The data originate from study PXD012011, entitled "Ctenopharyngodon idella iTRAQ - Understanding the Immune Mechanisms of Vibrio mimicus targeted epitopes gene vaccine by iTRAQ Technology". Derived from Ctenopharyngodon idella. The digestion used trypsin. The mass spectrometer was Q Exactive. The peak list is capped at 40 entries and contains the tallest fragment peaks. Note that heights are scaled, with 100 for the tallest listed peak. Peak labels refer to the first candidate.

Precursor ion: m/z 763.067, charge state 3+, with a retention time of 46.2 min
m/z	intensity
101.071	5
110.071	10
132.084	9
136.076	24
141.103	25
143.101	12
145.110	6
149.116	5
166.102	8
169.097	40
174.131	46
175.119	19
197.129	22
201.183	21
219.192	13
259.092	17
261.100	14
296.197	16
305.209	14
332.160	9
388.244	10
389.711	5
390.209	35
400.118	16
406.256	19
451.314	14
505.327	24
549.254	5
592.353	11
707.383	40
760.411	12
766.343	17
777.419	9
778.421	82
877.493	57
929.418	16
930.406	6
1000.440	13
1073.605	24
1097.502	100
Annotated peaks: 1097.502 -> y9 | 778.421 -> b5 | 877.493 -> b6 | 707.383 -> b4 | 169.097 -> internal-PA | 390.209 -> y3 | 141.103 -> internal-PA-CO | 136.076 -> Y immonium | 1073.605 -> b8-H2O | 505.327 -> b2 | 197.129 -> internal-VP | 406.256 -> b1 | 175.119 -> y1 | 766.343 -> y6 | 929.418 -> y7 | 1000.440 -> y8 | 760.411 -> b5-H2O | 592.353 -> b3 | 332.160 -> internal-PAY | 101.071 -> Q immonium | 549.254 -> y9++
First choice: [+304.2054]-TVSN[+0.9840]AVITVPAYFNDSQR (0.99)
Chemical formula: C94[13C]7H159N26[15N]O33 | Theoretical neutral mass: 2286.1799 Da | Share of listed intensity explained: 71% | Backbone bonds with an ion: 12 of 17 | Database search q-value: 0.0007 | Order not shown by the fragments: I7-V9, F13-D15, S16-Q17